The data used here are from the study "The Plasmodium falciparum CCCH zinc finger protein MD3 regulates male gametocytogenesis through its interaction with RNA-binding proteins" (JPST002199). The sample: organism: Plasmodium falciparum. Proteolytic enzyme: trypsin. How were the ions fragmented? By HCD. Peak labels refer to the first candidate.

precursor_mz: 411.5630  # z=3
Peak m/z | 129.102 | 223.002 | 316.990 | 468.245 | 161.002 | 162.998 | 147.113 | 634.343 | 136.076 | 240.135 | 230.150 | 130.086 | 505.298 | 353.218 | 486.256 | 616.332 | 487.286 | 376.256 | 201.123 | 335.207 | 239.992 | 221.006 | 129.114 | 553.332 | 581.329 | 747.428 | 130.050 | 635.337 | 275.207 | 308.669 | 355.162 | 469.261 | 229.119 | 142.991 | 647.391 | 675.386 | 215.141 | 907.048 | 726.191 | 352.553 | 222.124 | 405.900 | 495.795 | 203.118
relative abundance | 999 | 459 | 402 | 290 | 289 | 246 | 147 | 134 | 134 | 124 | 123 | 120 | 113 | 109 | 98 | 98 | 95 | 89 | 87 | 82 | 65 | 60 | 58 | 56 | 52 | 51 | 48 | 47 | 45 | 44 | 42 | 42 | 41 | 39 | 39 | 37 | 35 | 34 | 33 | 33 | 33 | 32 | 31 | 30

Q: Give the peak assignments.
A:
* 129.102 = y(1)-H2O+
* 130.086 = y(1)-NH3+
* 147.113 = y(1)+
* 230.150 = a(2)+
* 240.135 = b(2)-H2O+
* 275.207 = y(2)+
* 308.669 = y(5)-H2O++
* 353.218 = b(3)-H2O+
* 376.256 = y(3)+
* 468.245 = b(4)-H2O+
* 486.256 = b(4)+
* 487.286 = y(4)-H2O+
* 505.298 = y(4)+
* 581.329 = b(5)-H2O+
* 616.332 = y(5)-H2O+
* 634.343 = y(5)+
* 747.428 = y(6)+

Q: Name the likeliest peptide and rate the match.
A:
1. EKLDIEETKK | 99%

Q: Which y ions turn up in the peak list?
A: y1, y2, y3, y4, y5 and y6.

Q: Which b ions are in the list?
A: b4.